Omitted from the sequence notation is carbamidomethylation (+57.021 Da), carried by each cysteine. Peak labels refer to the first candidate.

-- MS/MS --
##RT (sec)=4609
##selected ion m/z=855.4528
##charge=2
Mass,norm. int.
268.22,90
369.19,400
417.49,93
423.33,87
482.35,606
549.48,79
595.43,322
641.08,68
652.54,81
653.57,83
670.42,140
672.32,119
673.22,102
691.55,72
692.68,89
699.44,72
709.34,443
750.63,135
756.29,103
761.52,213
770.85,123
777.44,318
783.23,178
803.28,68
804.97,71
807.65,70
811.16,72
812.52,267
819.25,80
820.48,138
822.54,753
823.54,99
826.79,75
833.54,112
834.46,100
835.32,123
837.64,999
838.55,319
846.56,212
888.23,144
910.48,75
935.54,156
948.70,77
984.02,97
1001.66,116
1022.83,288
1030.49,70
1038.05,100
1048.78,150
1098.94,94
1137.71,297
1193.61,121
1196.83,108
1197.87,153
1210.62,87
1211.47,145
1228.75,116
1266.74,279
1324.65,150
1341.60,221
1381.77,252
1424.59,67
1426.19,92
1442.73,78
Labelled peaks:
m/z 268.22: y2+ +SR[Label:13C(6)]
m/z 369.19: y3+ +T
m/z 482.35: y4+ +L
m/z 595.43: y5+ +L
m/z 709.34: y6+ +N
m/z 822.54: y7+ +L
m/z 935.54: y8+ +I
m/z 1137.71: y10+ +DS
m/z 1266.74: y11+ +E
m/z 1381.77: y12+ +D
m/z 1001.66: b10+
m/z 1228.75: b12+ +NL
m/z 1341.60: b13+ +L
m/z 1442.73: b14+ +T
m/z 670.42: b7-H2O+
m/z 1210.62: b12-H2O+
m/z 1324.65: b13-NH3+
m/z 846.56: precursor-H2O++
m/z 823.54: y7+ iso1
Top hit: GLGTDEDSILNLLTSR[Label:13C(6)]
Estimated probability: 99%
PTMs: a heavy SILAC label on R16; Molecular formula: C65[13C]6H122N20O28; Error: -1.7 ppm; Matched intensity: 43%; Backbone bonds with an ion: 10 of 15; Source protein: Annexin A5 (Anxa5, P48036); Precursor neutral mass: 1708.891 Da; Residues the ladder does not order: G1-T4, D7-S8, S15-R16

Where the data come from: The analysed material came from Mus musculus. Recorded for this sample: strain: TtT/GF; material: cultured cells; silac mix: vehicle (light) and TGFβ (heavy); fraction: fraction 1. The enzyme used for digestion was trypsin. Mass spectrometer used: LTQ Orbitrap. Low-resolution MS/MS; allow 0.5 m/z on fragment masses.